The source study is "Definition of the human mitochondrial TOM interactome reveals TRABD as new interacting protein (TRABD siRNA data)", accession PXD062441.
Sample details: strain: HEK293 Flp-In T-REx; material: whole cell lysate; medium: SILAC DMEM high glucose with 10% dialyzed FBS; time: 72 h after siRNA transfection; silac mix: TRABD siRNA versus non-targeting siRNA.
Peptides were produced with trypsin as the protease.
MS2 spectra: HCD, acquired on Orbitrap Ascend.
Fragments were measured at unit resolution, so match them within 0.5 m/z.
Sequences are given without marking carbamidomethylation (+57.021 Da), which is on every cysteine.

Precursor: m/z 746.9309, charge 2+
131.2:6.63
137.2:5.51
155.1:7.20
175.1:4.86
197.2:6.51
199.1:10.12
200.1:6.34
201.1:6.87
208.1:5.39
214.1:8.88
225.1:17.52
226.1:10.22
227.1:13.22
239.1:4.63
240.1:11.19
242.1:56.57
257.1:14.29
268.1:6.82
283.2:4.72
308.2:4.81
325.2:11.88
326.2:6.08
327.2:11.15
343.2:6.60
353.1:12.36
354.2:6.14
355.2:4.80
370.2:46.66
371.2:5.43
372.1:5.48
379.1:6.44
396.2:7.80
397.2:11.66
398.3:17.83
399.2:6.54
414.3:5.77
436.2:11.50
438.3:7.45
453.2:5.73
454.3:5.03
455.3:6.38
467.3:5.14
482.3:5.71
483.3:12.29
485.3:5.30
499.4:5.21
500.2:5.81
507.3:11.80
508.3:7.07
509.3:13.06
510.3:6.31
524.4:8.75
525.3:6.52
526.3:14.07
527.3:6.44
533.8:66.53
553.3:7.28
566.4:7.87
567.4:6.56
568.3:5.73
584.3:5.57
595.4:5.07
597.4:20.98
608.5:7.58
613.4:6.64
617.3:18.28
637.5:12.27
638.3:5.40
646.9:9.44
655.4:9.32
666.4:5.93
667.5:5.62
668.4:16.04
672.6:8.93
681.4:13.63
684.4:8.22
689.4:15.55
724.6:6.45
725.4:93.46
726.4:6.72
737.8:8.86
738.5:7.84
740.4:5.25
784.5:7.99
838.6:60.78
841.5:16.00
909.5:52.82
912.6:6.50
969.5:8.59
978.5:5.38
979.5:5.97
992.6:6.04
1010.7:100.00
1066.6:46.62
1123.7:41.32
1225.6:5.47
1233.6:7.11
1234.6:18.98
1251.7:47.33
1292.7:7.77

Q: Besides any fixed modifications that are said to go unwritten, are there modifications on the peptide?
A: Yes, namely a heavy SILAC label on K15.

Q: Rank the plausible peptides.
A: IQQLTALGAAQATAK[Label:13C(6)15N(2)] 99%

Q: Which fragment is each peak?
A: 137.2 y1-H2O | 155.1 y1 | 208.1 y2-H2O | 214.1 a2 | 225.1 b2-NH3 | 226.1 y2 | 242.1 b2 | 327.2 y3 | 353.1 b3-NH3 | 370.2 b3 | 371.2 b3 isotope | 398.3 y4 | 399.2 y4 isotope | 483.3 b4 | 509.3 y5-NH3 | 526.3 y5 | 527.3 y5 isotope | 566.4 b5-H2O | 584.3 b5 | 597.4 y6 | 617.3 y13-H2O²⁺ | 637.5 b6-H2O | 655.4 b6 | 668.4 y7 | 681.4 y14-H2O²⁺ | 725.4 y8 | 726.4 y8 isotope | 737.8 precursor-H2O²⁺ | 740.4 a7 | 838.6 y9 | 909.5 y10 | 992.6 y11-H2O | 1010.7 y11 | 1123.7 y12 | 1233.6 y13-H2O | 1234.6 y13-NH3 | 1251.7 y13

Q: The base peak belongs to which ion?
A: m/z 1010.7: y11, the last 11 residues (TALGAAQATAK), charge 1+.

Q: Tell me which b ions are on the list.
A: b2, b3, b4, b5 and b6.

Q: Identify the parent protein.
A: Prefoldin subunit 5 (PFDN5, Q99471), residues 139 to 153.